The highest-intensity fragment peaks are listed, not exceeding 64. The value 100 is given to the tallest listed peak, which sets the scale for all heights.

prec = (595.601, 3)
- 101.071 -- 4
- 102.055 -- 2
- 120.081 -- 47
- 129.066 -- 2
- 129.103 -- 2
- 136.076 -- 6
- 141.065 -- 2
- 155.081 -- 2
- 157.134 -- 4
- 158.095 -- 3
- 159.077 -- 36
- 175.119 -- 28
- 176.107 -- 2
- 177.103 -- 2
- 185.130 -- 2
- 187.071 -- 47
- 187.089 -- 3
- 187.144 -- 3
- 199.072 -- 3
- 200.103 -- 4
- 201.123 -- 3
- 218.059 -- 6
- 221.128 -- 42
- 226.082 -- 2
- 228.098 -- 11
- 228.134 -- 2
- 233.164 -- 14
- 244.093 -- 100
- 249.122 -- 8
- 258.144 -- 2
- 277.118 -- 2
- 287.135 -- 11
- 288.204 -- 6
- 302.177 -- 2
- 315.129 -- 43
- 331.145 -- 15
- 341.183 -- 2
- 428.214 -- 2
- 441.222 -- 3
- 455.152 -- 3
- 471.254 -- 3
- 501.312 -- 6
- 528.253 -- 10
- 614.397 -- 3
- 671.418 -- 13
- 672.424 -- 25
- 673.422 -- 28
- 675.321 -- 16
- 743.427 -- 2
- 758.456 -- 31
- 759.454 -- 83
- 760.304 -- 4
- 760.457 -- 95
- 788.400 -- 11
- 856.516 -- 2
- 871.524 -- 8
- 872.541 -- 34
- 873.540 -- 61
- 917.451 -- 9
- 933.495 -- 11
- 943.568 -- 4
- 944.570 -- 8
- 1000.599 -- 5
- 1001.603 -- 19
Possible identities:
  TFEGGNDFEIFSHER	confident
Matched intensity: 19% | Source protein: Phosphomannomutase (PTTT1_LOCUS18831, A0A8J9SUG9) | Protein positions: 96-110 | Measured neutral mass: 1783.781 Da | Order not fixed by the main ion series: T1-F2, E3-F8, H13-E14
Interpreted peaks:
  102.055 E immonium
  120.081 F immonium
  158.095 y1-NH3+
  175.119 y1+
  221.128 a2+
  249.122 b2+
  287.135 y2-NH3+
  441.222 y3+
  528.253 y4+
  675.321 y5+
  788.400 y6+
  917.451 y7+

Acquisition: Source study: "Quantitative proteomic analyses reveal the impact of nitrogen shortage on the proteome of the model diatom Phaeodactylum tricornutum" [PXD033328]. The analysed material came from Phaeodactylum tricornutum. Conditions of this sample: strain: Pt1 CCMP2561; material: cells; time: 7 days. Proteins were digested with trypsin. Instrument = Q Exactive HF; fragmentation = HCD.